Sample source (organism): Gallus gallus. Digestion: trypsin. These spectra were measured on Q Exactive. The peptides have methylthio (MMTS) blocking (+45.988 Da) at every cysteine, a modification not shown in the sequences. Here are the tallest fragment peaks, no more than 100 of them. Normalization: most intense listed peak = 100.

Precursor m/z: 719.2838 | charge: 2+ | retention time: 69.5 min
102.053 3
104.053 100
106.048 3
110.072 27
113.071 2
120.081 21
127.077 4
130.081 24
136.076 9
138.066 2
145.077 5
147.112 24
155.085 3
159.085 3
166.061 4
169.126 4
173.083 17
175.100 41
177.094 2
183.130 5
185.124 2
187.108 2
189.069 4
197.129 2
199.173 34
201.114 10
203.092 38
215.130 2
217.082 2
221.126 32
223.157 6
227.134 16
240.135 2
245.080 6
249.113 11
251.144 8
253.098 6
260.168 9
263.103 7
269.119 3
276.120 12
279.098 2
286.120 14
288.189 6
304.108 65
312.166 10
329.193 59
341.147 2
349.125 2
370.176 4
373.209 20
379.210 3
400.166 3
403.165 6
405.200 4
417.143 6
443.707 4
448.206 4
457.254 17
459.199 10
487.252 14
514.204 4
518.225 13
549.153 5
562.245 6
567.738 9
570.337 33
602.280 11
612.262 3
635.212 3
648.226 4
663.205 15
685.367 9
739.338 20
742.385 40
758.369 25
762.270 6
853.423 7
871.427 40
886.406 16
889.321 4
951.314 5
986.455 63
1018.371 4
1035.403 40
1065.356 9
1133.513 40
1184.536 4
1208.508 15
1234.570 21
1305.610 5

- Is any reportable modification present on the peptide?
  No, none.

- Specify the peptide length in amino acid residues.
  It contains 12 residues.

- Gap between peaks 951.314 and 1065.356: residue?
  The observed gap, 114.042, agrees with the residue mass of asparagine (N), 114.043.

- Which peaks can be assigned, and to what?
  104.053,immonium M
110.072,immonium H
120.081,immonium F
147.112,y1
341.147,int(NPE)
370.176,y6++
373.209,y3
403.165,b4
443.707,y7++
487.252,y4
514.204,int(FHDN)
567.738,y9++
602.280,y5
739.338,y6
886.406,y7
951.314,b8
1018.371,y8-NH3
1035.403,y8
1065.356,b9

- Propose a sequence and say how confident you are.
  {"DGMVCFHDNPEK": 0.99}
Probably mixed in: MATFDEGDIQPGR, charge 2, m/z 718.83; its peaks: y3 329.193, y4 457.254, y5 570.337, y6 685.367, y7 742.385, y8 871.427, y9 986.455, y11 1234.570, y12 1305.610